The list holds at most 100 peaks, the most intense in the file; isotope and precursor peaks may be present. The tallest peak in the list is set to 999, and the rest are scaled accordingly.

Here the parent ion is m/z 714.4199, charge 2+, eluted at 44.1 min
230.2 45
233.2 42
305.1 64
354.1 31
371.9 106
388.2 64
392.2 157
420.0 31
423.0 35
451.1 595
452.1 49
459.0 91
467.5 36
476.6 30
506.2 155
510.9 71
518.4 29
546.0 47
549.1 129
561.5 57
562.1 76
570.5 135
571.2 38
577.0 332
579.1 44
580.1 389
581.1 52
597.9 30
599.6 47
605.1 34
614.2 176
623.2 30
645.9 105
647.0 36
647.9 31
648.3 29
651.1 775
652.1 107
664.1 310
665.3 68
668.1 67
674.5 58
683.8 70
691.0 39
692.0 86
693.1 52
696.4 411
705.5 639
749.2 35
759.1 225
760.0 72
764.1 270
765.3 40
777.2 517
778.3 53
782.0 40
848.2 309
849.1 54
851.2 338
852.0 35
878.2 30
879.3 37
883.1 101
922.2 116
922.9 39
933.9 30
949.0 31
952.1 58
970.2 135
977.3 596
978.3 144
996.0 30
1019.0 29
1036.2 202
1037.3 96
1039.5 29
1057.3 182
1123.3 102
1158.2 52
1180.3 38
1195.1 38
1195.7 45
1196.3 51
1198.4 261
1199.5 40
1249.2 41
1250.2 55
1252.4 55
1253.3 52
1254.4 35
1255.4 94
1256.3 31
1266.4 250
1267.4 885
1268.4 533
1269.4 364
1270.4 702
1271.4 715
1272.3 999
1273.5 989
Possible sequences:
1. (tmtpro)-SNASIAEK(tmtpro) 0.99
Chemical formula: C49[13C]14H108N12[15N]4O20 | Calculated monoisotopic mass: 1426.8277 Da | Precursor error: -1.7 ppm | Share of listed intensity explained: 42% | Observed mass: 1426.825 Da | Order not fixed by the main ion series: none
Annotated peaks: y3 at 651.1; precursor-18^2 at 705.5; b7 at 977.3; y1 at 451.1; b5 at 777.2; y2 at 580.1; y5 at 851.2; b3 at 577.0; b4 at 664.1; b6 at 848.2; y4 at 764.1; b5-18 at 759.1; y7 at 1036.2; b1 at 392.2; b2 at 506.2; b7 iso1 at 978.3; a3 at 549.1; y6 at 922.2; y3 iso1 at 652.1; b4-18 at 645.9; y7 iso1 at 1037.3; y2-18 at 562.1; b6 iso1 at 849.1; b5 iso1 at 778.3; y2 iso1 at 581.1; y1 iso1 at 452.1; y4 iso1 at 765.3; y5 iso1 at 852.0

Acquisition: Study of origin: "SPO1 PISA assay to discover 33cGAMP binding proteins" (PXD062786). Sample source (organism): Bacillus phage SPO1. Sample details: material: phage-infected cell lysate; extract: soluble protein after heat treatment (PISA); multiplexed conditions: buffer control, 3′3′-cGAMP 200 µM, 3′3′-cGG 200 µM; heat gradient 48–58 °C. The protein sample was treated with trypsin for digestion. The spectra come from Orbitrap Eclipse, and fragmentation was by CID. MS2 resolution: low (0.5 m/z tolerance).